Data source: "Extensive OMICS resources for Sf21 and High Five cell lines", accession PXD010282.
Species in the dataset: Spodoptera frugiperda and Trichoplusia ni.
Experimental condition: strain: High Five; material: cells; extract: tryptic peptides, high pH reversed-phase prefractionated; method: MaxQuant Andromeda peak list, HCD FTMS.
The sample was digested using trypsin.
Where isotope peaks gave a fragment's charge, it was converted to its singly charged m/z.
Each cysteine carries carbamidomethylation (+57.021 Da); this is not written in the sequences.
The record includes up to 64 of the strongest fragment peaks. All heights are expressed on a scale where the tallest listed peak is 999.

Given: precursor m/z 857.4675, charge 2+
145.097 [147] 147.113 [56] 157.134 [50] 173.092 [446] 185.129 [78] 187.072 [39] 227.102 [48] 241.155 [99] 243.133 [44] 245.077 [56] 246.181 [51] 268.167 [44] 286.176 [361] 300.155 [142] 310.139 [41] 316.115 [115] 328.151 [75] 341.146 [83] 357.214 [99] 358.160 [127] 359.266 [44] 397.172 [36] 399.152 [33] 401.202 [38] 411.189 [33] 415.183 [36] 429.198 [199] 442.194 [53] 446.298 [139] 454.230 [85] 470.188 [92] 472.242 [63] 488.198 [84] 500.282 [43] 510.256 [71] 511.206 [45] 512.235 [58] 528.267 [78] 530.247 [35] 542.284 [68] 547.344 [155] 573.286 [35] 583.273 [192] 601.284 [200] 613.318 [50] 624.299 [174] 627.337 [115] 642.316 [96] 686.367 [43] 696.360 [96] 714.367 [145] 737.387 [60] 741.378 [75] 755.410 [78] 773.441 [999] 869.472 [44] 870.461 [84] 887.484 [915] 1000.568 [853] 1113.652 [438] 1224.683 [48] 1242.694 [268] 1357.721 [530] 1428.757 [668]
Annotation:
a2: 145.097
y1: 147.113
int. AI-CO: 157.134
b2: 173.092
int. AI: 185.129
int. AD: 187.072
int. PE: 227.102
int. EL: 243.133
int. DE: 245.077
y2: 246.181
b3-H2O: 268.167
b3: 286.176
int. IAD: 300.155
int. PET-H2O: 310.139
int. ADE: 316.115
int. PET: 328.151
int. NPE: 341.146
b4: 357.214
int. DEL: 358.160
y3: 359.266
int. PETS: 415.183
int. IADE: 429.198
int. NPET: 442.194
y4: 446.298
b5-H2O: 454.230
b5: 472.242
int. PETSL: 528.267
y5: 547.344
a6: 573.286
b6-H2O: 583.273
b6: 601.284
int. PETSLV: 627.337
b7-H2O: 696.360
b7: 714.367
y7: 773.441
y8-H2O: 869.472
y8-NH3: 870.461
y8: 887.484
y9: 1000.568
y10: 1113.652
y11-H2O: 1224.683
y11: 1242.694
y12: 1357.721
y13: 1428.757
Rank 1: TAIADELINPETSLVK, near certain, 99%
Chemical formula: C75H128N18O27
Theoretical neutral mass: 1712.9196 Da
Share of listed intensity explained: 87%
Cleavages seen: 13 of 15
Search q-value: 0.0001
Protein: Uncharacterized protein LOC113494126 isoform X1 (LOC113494126, A0A7E5VIJ3)
Stretches of unproven order: T1-A2, P10-E11